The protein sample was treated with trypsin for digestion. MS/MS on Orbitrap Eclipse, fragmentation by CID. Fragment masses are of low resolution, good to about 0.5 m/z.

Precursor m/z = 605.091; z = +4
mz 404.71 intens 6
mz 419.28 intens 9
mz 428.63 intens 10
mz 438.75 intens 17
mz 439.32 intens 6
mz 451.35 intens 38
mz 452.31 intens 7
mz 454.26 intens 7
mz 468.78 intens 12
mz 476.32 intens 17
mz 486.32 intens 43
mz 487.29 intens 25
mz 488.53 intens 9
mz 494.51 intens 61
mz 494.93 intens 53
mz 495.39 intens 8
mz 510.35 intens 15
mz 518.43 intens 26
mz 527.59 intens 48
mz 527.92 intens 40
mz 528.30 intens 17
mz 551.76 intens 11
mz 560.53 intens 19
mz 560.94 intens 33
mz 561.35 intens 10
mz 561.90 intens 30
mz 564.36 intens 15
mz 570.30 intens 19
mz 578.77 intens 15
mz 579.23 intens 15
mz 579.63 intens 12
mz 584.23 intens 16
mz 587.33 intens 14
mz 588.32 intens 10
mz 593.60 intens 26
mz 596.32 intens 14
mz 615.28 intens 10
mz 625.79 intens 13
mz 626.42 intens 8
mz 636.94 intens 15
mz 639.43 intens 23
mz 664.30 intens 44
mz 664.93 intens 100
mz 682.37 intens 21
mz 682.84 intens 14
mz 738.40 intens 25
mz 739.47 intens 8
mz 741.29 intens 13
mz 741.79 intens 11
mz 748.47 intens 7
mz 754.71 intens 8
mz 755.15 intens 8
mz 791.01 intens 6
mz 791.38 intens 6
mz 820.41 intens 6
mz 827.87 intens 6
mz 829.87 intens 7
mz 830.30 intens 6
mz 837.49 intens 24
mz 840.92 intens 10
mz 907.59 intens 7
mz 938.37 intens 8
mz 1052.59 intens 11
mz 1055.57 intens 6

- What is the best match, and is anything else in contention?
  [+304.2071]-LAAPDRPGFHDVVVEHVVR (0.99)

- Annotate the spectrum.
  510.35 y4; 639.43 y5; 738.40 y6; 837.49 y7; 560.53 b3; 615.28 b9(2+); 741.29 b11(2+); 494.93 b11(3+); 791.01 b12(2+); 527.92 b12(3+); 560.94 b13(3+); 820.41 y7-NH3; 739.47 y6 iso1

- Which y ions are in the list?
  y4, y5, y6 and y7.

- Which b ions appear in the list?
  b3, b9, b11, b12 and b13.

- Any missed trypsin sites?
  None.